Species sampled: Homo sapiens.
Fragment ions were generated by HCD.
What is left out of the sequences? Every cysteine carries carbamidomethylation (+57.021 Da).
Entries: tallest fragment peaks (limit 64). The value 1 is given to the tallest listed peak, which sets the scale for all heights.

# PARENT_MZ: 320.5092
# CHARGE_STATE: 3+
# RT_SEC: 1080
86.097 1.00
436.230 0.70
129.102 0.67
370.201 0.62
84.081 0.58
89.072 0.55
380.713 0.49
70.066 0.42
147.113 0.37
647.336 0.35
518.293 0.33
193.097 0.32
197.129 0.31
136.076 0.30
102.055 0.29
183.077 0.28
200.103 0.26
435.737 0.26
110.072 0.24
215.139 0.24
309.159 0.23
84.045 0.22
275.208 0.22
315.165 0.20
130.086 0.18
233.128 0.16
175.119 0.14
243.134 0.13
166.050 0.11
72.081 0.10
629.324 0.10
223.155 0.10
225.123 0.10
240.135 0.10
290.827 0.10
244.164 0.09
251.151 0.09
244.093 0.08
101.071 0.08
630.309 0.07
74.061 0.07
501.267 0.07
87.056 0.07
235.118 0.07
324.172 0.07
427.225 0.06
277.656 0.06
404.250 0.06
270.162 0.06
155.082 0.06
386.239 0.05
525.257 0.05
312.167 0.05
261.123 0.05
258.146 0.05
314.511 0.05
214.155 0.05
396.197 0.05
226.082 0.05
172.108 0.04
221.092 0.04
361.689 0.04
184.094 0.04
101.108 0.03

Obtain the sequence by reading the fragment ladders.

The neutral mass of the precursor (m/z 320.5092, 3+) is 958.506 Da.

The y ladder begins at 19.018 (water plus a proton) and is read from the C-terminus:
y1 147.113: +128.095 = K
y2 275.208: +128.095 = K
y3 404.250: +129.042 = E
y4 518.293: +114.043 = N
y5 647.336: +129.043 = E
Remaining mass between the last y ion and MH+: 312.18 = an unassigned stretch

The steps fix [312.18 Da]ENEKK, where a mass stands for residues that they leave open.

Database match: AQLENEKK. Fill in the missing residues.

312.18 = AQL (calculated 312.180)
Whole peptide: calculated 958.508 Da, measured 958.506.

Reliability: 99%
Fragment annotation:
y1 2+ 74.061
Imm-E-H2O 84.045
Imm-K-NH3 84.081
Imm-L/I 86.097
Imm-N 87.056
Imm-Q 101.071
Imm-K 101.108
Imm-E 102.055
y1-H2O 129.102
y1-NH3 130.086
y1 147.113
a2 172.108
b2-NH3 183.077
b2 200.103
int. LE-CO 215.139
int. LE-H2O 225.123
int. EN-H2O 226.082
int. EK-H2O 240.135
int. LE 243.134
int. EN 244.093
int. EK 258.146
y2 275.208
y5-H2O 2+ 315.165
y5 2+ 324.172
y6 2+ 380.713
y3-H2O 386.239
y3 404.250
y7-H2O 2+ 435.737
y7-NH3 2+ 436.230
y4-NH3 501.267
y4 518.293
y5-H2O 629.324
y5-NH3 630.309
y5 647.336